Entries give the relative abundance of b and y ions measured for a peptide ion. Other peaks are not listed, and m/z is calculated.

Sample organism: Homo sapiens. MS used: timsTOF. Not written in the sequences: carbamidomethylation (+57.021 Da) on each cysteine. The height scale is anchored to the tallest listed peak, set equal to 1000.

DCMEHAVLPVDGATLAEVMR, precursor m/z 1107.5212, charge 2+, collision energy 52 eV
(605.308,391) (y5); (673.207,1000) (b5);
(744.244,408) (b6); (843.312,872) (b7);
(947.498,240) (y9); (956.396,313) (b8);
(1152.518,229) (b10); (1258.646,190) (y12);
(1371.730,341) (y13)

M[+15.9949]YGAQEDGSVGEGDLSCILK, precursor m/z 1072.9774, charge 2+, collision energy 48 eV
(368.127,256) (b3); (439.165,326) (b4);
(533.312,686) (y4); (567.223,535) (b5);
(620.344,896) (y5); (696.266,686) (b6);
(733.428,616) (y6); (811.293,442) (b7);
(905.476,1000) (y8); (955.346,512) (b9);
(1054.415,512) (b10); (1091.540,721) (y10);
(1449.689,151) (y14)

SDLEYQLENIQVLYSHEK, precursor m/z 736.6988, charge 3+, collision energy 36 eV
(203.066,568) (b2); (316.150,720) (b3);
(413.214,780) (y3); (445.193,720) (b4);
(500.246,415) (y4); (608.256,585) (b5);
(663.310,848) (y5); (680.349,822) (y11 2+);
(736.315,1000) (b6); (736.891,76) (y12 2+);
(776.394,441) (y6); (800.920,568) (y13 2+);
(875.462,805) (y7); (882.452,788) (y14 2+);
(946.973,924) (y15 2+); (1003.515,678) (y16 2+);
(1003.521,313) (y8); (1061.029,610) (y17 2+);
(1230.648,398) (y10)

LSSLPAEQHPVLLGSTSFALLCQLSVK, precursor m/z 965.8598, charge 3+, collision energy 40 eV
(288.155,471) (b3); (333.213,596) (y3);
(401.239,1000) (b4); (569.329,302) (b6);
(574.356,463) (y5); (636.851,478) (b12 2+);
(727.390,272) (y13 2+); (734.387,294) (y6);
(847.471,353) (y7); (859.460,500) (b17 2+);
(932.994,515) (b18 2+); (960.555,478) (y8);
(968.512,441) (b19 2+); (1025.054,471) (b20 2+);
(1031.592,316) (y9); (1164.125,493) (y21 2+);
(1199.644,588) (y22 2+); (1248.170,448) (y23 2+);
(1265.692,162) (y11); (1282.183,647) (b24 2+);
(1325.699,331) (b25 2+); (1375.233,478) (b26 2+);
(1510.793,147) (y14)